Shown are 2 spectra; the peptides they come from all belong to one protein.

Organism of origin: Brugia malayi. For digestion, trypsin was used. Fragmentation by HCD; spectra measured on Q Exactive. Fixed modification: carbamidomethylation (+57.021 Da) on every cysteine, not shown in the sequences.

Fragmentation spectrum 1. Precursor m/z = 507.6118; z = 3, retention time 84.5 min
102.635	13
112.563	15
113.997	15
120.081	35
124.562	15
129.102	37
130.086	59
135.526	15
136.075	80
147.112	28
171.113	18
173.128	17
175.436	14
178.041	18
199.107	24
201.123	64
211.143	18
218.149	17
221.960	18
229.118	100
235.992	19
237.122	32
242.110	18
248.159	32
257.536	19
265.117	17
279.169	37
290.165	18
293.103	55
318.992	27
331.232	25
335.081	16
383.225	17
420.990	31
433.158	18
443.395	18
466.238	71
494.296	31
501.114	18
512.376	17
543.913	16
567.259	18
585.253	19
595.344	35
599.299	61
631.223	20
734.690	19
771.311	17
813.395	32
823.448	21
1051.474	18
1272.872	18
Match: TPIATDVDLTYLAK [99%]
Peak annotations:
y1	147.112
y2	218.149
y3	331.232
y4	494.296
y5	595.344
y7	823.448
b2	199.107
b4	383.225
b6	599.299
b8	813.395
y1-H2O	129.102
y1-NH3	130.086
y2-NH3	201.123
a2	171.113
Imm-Y	136.075

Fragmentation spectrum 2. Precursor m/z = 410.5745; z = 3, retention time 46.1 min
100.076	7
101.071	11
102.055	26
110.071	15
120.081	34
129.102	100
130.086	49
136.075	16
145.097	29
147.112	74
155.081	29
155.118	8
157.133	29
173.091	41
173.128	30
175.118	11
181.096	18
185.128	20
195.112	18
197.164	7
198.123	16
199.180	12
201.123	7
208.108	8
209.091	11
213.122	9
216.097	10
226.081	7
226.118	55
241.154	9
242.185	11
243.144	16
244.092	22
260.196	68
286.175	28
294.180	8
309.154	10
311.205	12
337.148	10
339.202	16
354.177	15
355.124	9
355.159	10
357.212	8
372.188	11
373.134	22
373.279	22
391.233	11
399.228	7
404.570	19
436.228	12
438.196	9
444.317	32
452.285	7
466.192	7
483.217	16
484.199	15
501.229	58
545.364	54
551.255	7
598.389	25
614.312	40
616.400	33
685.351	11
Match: KNEELATAILK [99%]
Peak annotations:
y1	147.112
y2	260.196
y3	373.279
y4	444.317
y5	545.364
y6	616.400
b2	243.144
b3	372.188
b4	501.229
b5	614.312
b6	685.351
y1-H2O	129.102
y1-NH3	130.086
y2-H2O	242.185
y6-H2O	598.389
b2-NH3	226.118
b3-H2O	354.177
b3-NH3	355.159
b4-H2O	483.217
b4-NH3	484.199
parent-H2O^3	404.570
int AT-CO	145.097
int AT-H2O	155.081
int LA-CO	157.133
int AT	173.091
int LA	185.128
int NE-CO	216.097
int NE-H2O	226.081
int NE	244.092
int LAT	286.175
int NEE-H2O	355.124
int LATA	357.212
int NEE	373.134
Imm-E	102.055

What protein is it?
vesicle-fusing ATPase (Bm1994, A0A0J9XXY9).

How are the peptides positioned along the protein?
KNEELATAILK (14-24), TPIATDVDLTYLAK (670-683).

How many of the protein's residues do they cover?
25 of 812 residues, which is 3%.